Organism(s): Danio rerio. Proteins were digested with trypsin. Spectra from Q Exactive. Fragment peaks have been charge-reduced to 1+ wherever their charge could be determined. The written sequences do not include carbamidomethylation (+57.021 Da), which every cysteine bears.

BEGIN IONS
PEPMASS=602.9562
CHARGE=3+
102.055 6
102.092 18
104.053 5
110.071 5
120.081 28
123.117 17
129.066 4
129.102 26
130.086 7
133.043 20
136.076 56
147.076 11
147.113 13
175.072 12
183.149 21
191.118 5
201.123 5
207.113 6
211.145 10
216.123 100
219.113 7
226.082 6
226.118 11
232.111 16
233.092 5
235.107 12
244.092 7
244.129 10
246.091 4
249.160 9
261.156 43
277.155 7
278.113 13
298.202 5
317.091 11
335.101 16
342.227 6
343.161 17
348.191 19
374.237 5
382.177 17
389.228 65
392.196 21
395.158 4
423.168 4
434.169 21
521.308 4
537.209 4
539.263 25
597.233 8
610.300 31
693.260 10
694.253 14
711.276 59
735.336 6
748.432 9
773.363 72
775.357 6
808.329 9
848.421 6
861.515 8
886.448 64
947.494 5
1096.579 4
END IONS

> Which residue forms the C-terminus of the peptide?
Lysine [K].

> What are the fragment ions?
147.113 y1
261.156 y2
392.196 y3
539.263 y4
610.300 y5
773.363 y6
886.448 y7
1096.579 y9
175.072 b2
335.101 b3
434.169 b4
597.233 b5
711.276 b6
808.329 b7
129.102 y1-H2O
130.086 y1-NH3
244.129 y2-NH3
317.091 b3-H2O
693.260 b6-H2O
694.253 b6-NH3
147.076 a2
183.149 internal PL-CO
191.118 internal AF-CO
207.113 internal YA-CO
211.145 internal PL
219.113 internal AF
235.107 internal YA
246.091 internal MN
249.160 internal IY-CO
277.155 internal IY
278.113 internal YN
348.191 internal IYA
382.177 internal YAF
423.168 internal CVY
537.209 internal CVYN
104.053 immonium M
120.081 immonium F
133.043 immonium C(cam)
136.076 immonium Y

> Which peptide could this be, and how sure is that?
SSCVYNPLIYAFMNK [0.99]

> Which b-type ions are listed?
b2, b3, b4, b5, b6 and b7.

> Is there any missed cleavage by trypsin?
There are none.